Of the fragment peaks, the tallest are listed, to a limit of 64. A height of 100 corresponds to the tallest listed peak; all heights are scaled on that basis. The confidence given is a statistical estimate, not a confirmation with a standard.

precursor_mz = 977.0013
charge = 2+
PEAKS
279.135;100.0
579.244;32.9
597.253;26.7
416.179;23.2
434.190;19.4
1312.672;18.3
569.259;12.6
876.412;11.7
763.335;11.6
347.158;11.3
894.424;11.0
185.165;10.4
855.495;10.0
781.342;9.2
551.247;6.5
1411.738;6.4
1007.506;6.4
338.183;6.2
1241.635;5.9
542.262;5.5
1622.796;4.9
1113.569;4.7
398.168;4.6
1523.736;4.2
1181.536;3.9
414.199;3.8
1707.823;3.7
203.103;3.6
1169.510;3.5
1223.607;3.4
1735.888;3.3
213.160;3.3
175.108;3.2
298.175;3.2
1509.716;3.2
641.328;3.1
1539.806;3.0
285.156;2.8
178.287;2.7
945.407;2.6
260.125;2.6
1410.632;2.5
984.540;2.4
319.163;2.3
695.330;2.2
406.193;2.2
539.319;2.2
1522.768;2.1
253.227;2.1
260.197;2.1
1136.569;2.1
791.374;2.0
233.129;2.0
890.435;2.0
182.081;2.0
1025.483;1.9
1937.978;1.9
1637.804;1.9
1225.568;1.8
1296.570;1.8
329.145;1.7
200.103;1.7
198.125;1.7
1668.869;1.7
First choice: [Carbamidomethyl]-LNEQVAQEEPLEDLLR (confidence 0.70) / something else (confidence 0.30)
Neutral mass: 1951.988 Da
Assigned peaks: y7 855.495; y8 984.540; y9 1113.569; y10 1241.635; y11 1312.672; y12 1411.738; y13 1539.806; y14 1668.869; b2 285.156; b3 414.199; b4 542.262; b5 641.328; y10-H2O 1223.607; y13-NH3 1522.768; b6-NH3 695.330

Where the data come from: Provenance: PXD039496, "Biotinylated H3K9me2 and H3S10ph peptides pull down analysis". The analysed material came from Mus musculus. Recorded for this sample: strain: EGFP-SSC cell line; material: spermatogonial stem cell lysate; treatment: H3K9me2 peptide bait; time: 48 h differentiation co-culture; extract: biotin-streptavidin peptide pull-down, on-bead digest. Proteolysis was carried out with trypsin. Acquisition instrument: Orbitrap Fusion Lumos. Fragment peaks have been charge-reduced to 1+ wherever their charge could be determined.